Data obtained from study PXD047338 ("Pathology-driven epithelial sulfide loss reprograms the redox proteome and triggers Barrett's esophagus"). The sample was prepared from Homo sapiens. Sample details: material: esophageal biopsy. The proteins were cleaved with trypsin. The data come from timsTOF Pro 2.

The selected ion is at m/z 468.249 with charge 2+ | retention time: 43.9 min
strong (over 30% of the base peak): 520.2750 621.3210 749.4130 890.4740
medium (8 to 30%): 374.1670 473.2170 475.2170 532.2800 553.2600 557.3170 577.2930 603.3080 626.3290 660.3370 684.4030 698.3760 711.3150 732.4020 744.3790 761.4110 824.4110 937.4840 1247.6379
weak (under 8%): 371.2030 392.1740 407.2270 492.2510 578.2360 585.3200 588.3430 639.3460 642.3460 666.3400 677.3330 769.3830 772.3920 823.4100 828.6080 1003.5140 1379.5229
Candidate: WKTPFEK 95%
Mods: none | Elemental formula: C46H66N10O11 | Bond coverage: 3 of 6 | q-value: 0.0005 | Protein: Plasminogen activator inhibitor 2 (SERPINB2, P05120) | Precursor neutral mass: 934.483 Da | Order not fixed by the main ion series: P4-K7
Assigned peaks: int TPFE = 475.22, y4 = 520.28, y5-H2O = 603.31, y5 = 621.32, b5-H2O = 642.35, y6-NH3 = 732.40, y6 = 749.41